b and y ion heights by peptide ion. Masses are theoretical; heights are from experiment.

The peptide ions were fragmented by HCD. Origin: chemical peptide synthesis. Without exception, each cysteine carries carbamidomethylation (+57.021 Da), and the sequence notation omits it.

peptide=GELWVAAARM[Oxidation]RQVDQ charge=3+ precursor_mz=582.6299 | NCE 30
> 147.08|0.03 y_1
> 187.07|0.31 b_2
> 262.10|0.02 y_2
> 486.23|0.06 b_4
> 510.26|0.03 y_8++
> 545.77|0.07 y_9++
> 581.29|0.43 y_10++
> 585.30|0.02 b_5
> 630.83|1.00 y_11++
> 723.87|0.97 y_12++
> 780.41|0.36 y_13++
> 800.41|0.02 b_14++

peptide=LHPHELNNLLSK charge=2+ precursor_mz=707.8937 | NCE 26
> 147.11|0.10 y_1
> 234.14|0.08 y_2
> 251.15|1.00 b_2
> 478.24|0.06 b_8++
> 534.30|0.08 y_9++
> 534.78|0.08 b_9++
> 582.82|0.86 y_10++
> 651.35|0.08 y_11++
> 688.40|0.04 y_6
> 801.48|0.04 y_7
> 930.53|0.07 y_8
> 1067.58|0.04 y_9
> 1068.56|0.03 b_9
> 1164.64|1.00 y_10
> 1181.64|0.04 b_10

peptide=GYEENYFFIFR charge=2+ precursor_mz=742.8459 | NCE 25
> 175.12|0.14 y_1
> 221.09|0.54 b_2
> 322.19|0.51 y_2
> 350.13|0.23 b_3
> 435.27|0.38 y_3
> 479.18|0.10 b_4
> 582.34|0.65 y_4
> 593.22|0.05 b_5
> 632.80|0.05 y_9++
> 714.34|0.02 y_10++
> 729.41|1.00 y_5
> 756.28|0.11 b_6
> 892.47|0.49 y_6
> 903.35|0.04 b_7
> 1006.51|0.56 y_7
> 1050.42|0.02 b_8
> 1135.56|0.54 y_8
> 1163.50|0.02 b_9
> 1264.60|0.31 y_9

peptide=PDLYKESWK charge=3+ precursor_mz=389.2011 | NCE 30
> 147.11|0.60 y_1
> 213.09|1.00 b_2
> 275.14|0.02 y_4++
> 326.17|0.77 b_3
> 333.19|0.27 y_2
> 339.18|0.06 y_5++
> 373.69|0.06 b_6++
> 420.22|0.47 y_3
> 420.72|0.26 y_6++
> 477.26|0.20 y_7++
> 489.23|0.10 b_4
> 534.77|0.45 y_8++
> 549.27|0.66 y_4
> 677.36|0.51 y_5
> 833.40|0.03 b_7
> 840.43|0.52 y_6

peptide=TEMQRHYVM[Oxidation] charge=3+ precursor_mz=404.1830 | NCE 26
> 166.05|0.41 y_1
> 231.10|0.18 b_2
> 265.12|0.12 y_2
> 392.18|0.14 b_6++
> 425.21|0.05 y_6++
> 428.18|0.03 y_3
> 473.71|0.27 b_7++
> 490.73|1.00 y_7++
> 523.25|0.57 b_8++
> 555.25|0.79 y_8++
> 565.24|0.02 y_4
> 646.30|0.01 b_5
> 721.35|0.04 y_5
> 783.36|0.11 b_6
> 849.40|0.03 y_6
> 946.42|0.02 b_7

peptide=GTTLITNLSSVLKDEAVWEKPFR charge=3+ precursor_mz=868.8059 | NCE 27
> 159.08|0.02 b_2
> 175.12|0.02 y_1
> 260.12|0.12 b_3
> 373.21|0.41 b_4
> 419.24|0.10 y_3
> 431.73|0.07 y_6++
> 486.29|0.15 b_5
> 516.78|0.02 y_8++
> 547.34|0.10 y_4
> 587.34|0.05 b_6
> 676.38|0.10 y_5
> 702.87|0.05 y_11++
> 759.41|0.07 y_12++
> 814.47|0.05 b_8
> 852.46|0.12 y_14++
> 862.46|0.15 y_6
> 895.98|0.27 y_15++
> 952.52|0.12 y_16++
> 961.53|0.07 y_7
> 1009.54|0.27 y_17++
> 1032.56|0.05 y_8
> 1060.06|1.00 y_18++
> 1116.60|0.51 y_19++
> 1161.61|0.05 y_9
> 1173.15|0.07 y_20++
> 1223.67|0.05 y_21++
> 1276.63|0.07 y_10
> 1929.03|0.02 b_18

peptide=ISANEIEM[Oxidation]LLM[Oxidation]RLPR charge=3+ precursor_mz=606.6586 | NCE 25
> 201.12|0.17 b_2
> 386.20|0.02 b_4
> 515.25|0.03 b_5
> 531.30|0.03 y_8++
> 595.82|0.15 y_9++
> 652.36|0.21 y_10++
> 716.89|0.14 y_11++
> 773.90|0.24 b_13++
> 809.43|0.78 y_13++
> 852.94|1.00 y_14++

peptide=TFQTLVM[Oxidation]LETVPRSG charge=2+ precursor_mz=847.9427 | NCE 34
> 249.12|0.21 b_2
> 377.18|0.15 b_3
> 416.23|1.00 y_4
> 478.23|0.15 b_4
> 515.29|0.22 y_5
> 616.34|0.33 y_6
> 745.38|0.26 y_7
> 858.47|0.34 y_8
> 1005.50|0.29 y_9
> 1104.57|0.29 y_10
> 1217.66|0.09 y_11
> 1318.70|0.13 y_12

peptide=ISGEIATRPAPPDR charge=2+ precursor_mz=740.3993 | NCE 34
> 175.12|1.00 y_1
> 201.12|0.08 b_2
> 387.19|0.25 b_4
> 484.25|0.17 y_4
> 547.31|0.33 y_10++
> 652.34|0.50 y_6
> 653.34|0.08 b_13++
> 828.46|0.17 b_8
> 996.55|0.17 b_10
> 1305.68|0.58 b_13

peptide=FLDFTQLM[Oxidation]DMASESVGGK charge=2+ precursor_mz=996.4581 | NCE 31
> 147.11|0.08 y_1
> 204.13|0.14 y_2
> 261.16|1.00 y_3
> 360.22|0.20 y_4
> 376.19|0.96 b_3
> 447.26|0.40 y_5
> 523.26|0.09 b_4
> 576.30|0.18 y_6
> 620.78|0.01 y_12++
> 624.30|0.12 b_5
> 663.33|0.44 y_7
> 734.37|0.41 y_8
> 752.36|0.12 b_6
> 865.41|0.30 y_9
> 980.44|0.41 y_10
> 1127.47|0.42 y_11
> 1240.55|0.33 y_12
> 1368.61|0.12 y_13
> 1469.66|0.13 y_14

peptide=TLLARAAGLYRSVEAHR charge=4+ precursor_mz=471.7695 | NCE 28
> 175.12|0.03 y_1
> 215.14|0.06 b_2
> 383.21|0.01 y_3
> 519.62|0.11 y_14+++
> 557.31|1.00 y_15+++
> 594.32|0.03 y_10++
> 595.01|0.16 y_16+++

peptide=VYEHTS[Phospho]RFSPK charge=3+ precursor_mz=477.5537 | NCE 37
> 147.11|0.28 y_1
> 244.17|1.00 y_2
> 263.14|0.16 b_2
> 331.20|0.07 y_3
> 451.71|0.04 y_7++
> 520.24|0.14 y_8++
> 584.76|0.03 y_9++
> 666.29|0.05 y_10++
> 801.37|0.11 y_6
> 902.41|0.20 y_7

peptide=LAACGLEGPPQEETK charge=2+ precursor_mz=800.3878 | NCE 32
> 147.11|0.09 y_1
> 185.13|0.41 b_2
> 248.16|0.18 y_2
> 256.17|0.16 b_3
> 377.20|0.04 y_3
> 414.71|0.04 y_7++
> 416.20|0.04 b_4
> 473.22|0.17 b_5
> 506.25|0.10 y_4
> 586.30|0.05 b_6
> 634.30|0.04 y_5
> 672.81|0.06 y_12++
> 731.36|0.16 y_6
> 772.37|0.05 b_8
> 828.41|0.81 y_7
> 885.43|1.00 y_8
> 1014.47|0.58 y_9
> 1127.56|0.14 y_10
> 1184.58|0.45 y_11
> 1344.61|0.14 y_12
> 1415.65|0.06 y_13